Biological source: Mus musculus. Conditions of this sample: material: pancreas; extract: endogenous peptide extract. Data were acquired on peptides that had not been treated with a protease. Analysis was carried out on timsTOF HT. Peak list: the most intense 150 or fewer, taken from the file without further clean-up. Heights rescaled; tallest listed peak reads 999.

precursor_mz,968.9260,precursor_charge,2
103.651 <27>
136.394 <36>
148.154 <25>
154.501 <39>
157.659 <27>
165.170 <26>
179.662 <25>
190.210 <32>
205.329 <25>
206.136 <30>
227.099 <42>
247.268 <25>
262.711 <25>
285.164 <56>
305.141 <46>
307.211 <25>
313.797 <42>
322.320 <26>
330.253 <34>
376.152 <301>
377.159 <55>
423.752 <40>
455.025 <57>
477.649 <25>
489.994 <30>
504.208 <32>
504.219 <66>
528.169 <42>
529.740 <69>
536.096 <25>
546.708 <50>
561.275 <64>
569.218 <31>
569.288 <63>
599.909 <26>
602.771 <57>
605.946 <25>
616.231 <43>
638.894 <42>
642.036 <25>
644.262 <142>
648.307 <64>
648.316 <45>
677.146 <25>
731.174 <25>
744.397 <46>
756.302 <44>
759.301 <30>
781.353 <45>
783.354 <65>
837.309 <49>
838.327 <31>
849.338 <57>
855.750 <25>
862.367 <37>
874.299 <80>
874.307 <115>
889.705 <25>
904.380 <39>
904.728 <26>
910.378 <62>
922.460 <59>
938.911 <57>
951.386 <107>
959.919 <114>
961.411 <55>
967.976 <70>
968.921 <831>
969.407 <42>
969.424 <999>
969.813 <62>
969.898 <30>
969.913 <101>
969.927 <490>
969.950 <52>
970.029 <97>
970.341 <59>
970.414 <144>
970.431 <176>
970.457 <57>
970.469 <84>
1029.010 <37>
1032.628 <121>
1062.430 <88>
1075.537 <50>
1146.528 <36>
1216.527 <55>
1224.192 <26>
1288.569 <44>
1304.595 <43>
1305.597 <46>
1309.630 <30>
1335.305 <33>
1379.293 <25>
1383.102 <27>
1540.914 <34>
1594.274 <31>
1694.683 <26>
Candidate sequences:
- QRFESPDSQASAEQPEM (99%)
Modified residues: none
Calculated monoisotopic mass: 1935.8269 Da
Matched intensity: 40%
Protein match: Vacuolar protein sorting-associated protein 26A (Vps26a, P40336)
Protein positions: 311-327
Observed mass: 1935.837 Da
Order not fixed by the main ion series: Q1-R2, F3-E4, P6-Q9, S11-A12, P15-M17
Assignments: 285.164 (b2) | 376.152 (y3) | 377.159 (y3+i) | 504.208 (y4) | 529.740 (b9-NH3²⁺) | 561.275 (b4) | 616.231 (y5-NH3) | 648.307 (b5) | 781.353 (b14²⁺) | 862.367 (y8) | 959.919 (precursor-H2O²⁺) | 968.921 (precursor²⁺) | 969.424 (precursor²⁺+i) | 1146.528 (b10) | 1216.527 (b11-NH3) | 1304.595 (b12) | 1305.597 (b12+i)